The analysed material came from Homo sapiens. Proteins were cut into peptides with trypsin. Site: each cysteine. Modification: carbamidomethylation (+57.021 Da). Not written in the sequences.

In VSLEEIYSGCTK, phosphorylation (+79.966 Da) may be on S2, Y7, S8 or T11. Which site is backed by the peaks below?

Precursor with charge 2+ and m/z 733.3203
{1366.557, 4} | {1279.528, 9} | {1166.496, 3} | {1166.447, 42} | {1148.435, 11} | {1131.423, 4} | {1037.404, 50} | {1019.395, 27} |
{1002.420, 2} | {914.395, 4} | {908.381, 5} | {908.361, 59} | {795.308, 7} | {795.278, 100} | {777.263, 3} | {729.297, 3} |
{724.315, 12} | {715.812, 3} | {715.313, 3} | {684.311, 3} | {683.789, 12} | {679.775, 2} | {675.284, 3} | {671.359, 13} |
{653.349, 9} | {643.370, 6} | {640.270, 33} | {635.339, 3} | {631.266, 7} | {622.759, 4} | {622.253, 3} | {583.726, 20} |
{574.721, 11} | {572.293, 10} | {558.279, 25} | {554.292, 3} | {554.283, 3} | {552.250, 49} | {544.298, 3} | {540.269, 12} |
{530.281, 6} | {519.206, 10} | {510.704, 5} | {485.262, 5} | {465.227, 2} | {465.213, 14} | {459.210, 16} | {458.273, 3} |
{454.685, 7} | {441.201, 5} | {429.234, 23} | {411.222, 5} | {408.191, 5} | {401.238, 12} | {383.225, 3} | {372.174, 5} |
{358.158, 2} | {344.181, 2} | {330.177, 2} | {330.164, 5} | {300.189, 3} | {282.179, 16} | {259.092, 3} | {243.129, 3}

There is a fit between y5+ at 552.250 and b7+ at 914.395 and Y7, and none between y5+ at 552.250 and b7+ at 914.395 and S8. Y7 fits y3+ at 408.191, y4+ at 465.213 and y5+ at 552.250; the alternative, T11, fails to. y6+ at 795.278, y7+ at 908.361 and y8+ at 1037.404 can be explained by Y7 but not by S2. Position of the modification: Y7. Written out: VSLEEIY[Phospho]SGCTK.

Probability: 99%
Peak assignments:
795.278,y6+
908.361,y7+
1037.404,y8+
552.250,y5+
1166.447,y9+
640.270,y10++
1019.395,y8-H2O+
558.279,b5+
429.234,b4+
583.726,y9++
459.210,internal-SLEE
282.179,b3-H2O+
465.213,y4+
671.359,b6+
724.315,prec-H2O++
540.269,b5-H2O+
401.238,a4+
683.789,y11++
574.721,y9-H2O++
1148.435,y9-H2O+
519.206,y8++
1279.528,y10+
653.349,b6-H2O+
631.266,y10-H2O++
454.685,y7++
643.370,a6+
530.281,a5+
408.191,y3+
411.222,b4-H2O+
330.164,internal-SLE
485.262,internal-LEEI
1366.557,y11+
914.395,b7+
259.092,internal-EE
777.263,y6-H2O+
300.189,b3+